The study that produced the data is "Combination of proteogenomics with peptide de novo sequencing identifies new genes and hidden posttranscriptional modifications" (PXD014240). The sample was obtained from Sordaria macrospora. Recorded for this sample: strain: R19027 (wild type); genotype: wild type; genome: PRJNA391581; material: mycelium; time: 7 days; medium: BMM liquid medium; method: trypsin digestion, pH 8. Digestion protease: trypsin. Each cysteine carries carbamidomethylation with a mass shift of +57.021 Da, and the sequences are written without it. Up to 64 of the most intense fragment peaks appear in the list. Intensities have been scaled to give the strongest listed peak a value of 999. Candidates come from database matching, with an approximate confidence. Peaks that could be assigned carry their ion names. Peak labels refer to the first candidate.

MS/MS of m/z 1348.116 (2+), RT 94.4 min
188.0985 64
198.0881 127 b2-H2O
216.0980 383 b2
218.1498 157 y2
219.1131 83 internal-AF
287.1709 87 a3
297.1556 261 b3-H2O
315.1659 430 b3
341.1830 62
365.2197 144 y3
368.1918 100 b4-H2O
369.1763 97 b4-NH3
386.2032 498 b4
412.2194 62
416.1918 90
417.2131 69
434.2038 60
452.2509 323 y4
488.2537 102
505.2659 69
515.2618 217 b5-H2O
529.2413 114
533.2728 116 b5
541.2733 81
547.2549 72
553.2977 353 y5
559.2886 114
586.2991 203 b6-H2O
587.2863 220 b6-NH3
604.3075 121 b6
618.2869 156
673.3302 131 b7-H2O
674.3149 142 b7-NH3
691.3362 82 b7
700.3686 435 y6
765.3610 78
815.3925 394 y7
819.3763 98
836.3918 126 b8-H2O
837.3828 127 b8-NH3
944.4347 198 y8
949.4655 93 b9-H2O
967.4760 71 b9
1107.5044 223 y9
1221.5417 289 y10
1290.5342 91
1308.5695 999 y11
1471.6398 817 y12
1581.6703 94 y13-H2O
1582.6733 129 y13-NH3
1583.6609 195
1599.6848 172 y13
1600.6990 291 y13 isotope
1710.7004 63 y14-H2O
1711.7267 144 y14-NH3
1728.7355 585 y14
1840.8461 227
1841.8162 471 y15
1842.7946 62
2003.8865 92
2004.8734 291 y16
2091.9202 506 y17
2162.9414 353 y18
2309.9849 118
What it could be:
  NTVAFASYLEQYSNYEDFTSFAK | confident, 99%
Elemental formula: C124H171N27O41
Calculated mass: 2694.2126 Da
Intensity explained: 84%
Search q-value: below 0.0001
Source protein: tripeptidyl-peptidase II (SMACR_08129, A0A8S8ZGP7)
Residues: 225-247
Organism: Sordaria macrospora
Stretches of unproven order: N1-T2, A22-K23